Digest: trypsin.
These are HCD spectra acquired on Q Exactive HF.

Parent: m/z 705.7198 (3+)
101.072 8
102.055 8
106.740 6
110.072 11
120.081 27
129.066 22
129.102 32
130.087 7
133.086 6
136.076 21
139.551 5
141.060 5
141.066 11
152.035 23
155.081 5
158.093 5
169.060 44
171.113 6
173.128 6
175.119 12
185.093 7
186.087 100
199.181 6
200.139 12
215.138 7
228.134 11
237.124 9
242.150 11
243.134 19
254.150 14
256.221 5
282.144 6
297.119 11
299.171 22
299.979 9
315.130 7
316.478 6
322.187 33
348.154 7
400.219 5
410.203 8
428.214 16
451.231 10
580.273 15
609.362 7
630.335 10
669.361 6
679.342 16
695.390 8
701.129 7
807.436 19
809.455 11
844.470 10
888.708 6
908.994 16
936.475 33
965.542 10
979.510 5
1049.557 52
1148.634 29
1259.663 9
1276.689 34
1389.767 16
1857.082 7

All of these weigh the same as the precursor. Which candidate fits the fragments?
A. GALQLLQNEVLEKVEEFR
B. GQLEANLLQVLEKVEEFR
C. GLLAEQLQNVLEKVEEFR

Selected: B, GQLEANLLQVLEKVEEFR. A count of matched b and y ions gives 11 for A, 18 for B and 10 for C.

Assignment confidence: 99%
Ions assigned: 101.072 is immonium Q | 102.055 is immonium E | 120.081 is immonium F | 158.093 is a2 | 169.060 is b2-NH3 | 175.119 is y1 | 186.087 is b2 | 200.139 is internal-NL-CO | 215.138 is internal-LE-CO | 228.134 is internal-NL | 242.150 is internal-QL | 243.134 is internal-LE | 282.144 is b3-NH3 | 297.119 is internal-EAN-H2O | 299.171 is b3 | 315.130 is internal-EAN | 322.187 is y2 | 400.219 is a4 | 410.203 is b4-H2O | 428.214 is b4 | 451.231 is y3 | 580.273 is y4 | 630.335 is y10-NH3^2+ | 679.342 is y5 | 695.390 is y11^2+ | 807.436 is y6 | 844.470 is y14^2+ | 908.994 is y15^2+ | 936.475 is y7 | 965.542 is y16^2+ | 1049.557 is y8 | 1148.634 is y9 | 1259.663 is y10-NH3 | 1276.689 is y10 | 1389.767 is y11